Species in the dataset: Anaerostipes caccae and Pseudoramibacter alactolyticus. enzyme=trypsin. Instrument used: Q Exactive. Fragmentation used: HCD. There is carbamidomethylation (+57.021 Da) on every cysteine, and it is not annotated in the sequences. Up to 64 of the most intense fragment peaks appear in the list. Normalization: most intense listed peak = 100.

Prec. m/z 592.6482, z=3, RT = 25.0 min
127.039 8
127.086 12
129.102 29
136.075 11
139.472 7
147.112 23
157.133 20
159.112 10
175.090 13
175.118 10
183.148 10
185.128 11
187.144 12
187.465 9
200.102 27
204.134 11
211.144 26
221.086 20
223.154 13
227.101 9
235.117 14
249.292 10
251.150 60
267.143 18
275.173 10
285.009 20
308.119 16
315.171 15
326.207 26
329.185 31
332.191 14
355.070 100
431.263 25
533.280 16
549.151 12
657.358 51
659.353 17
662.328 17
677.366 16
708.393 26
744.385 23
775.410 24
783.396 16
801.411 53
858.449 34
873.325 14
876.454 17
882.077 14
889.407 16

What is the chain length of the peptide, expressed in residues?
The peptide has 17 residues.

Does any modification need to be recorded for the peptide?
No modifications to list.

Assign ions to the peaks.
mz,ion
147.112,y1 +K
204.134,y2 +G
332.191,y3 +Q
431.263,y4 +V
657.358,y6 +PE
329.185,y6^2+
744.385,y7 +S
801.411,y8 +G
200.102,b2 +AQ
533.280,b5 +PHV
267.143,b5^2+
662.328,b6 +E
775.410,b7 +I
876.454,b8 +T
129.102,y1-H2O
315.171,y3-NH3
783.396,y8-H2O
858.449,b8-H2O
227.101,int. PE
235.117,int. PH

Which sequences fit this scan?
AQPHVEITVGSPEVQGK
Reliability: 0.99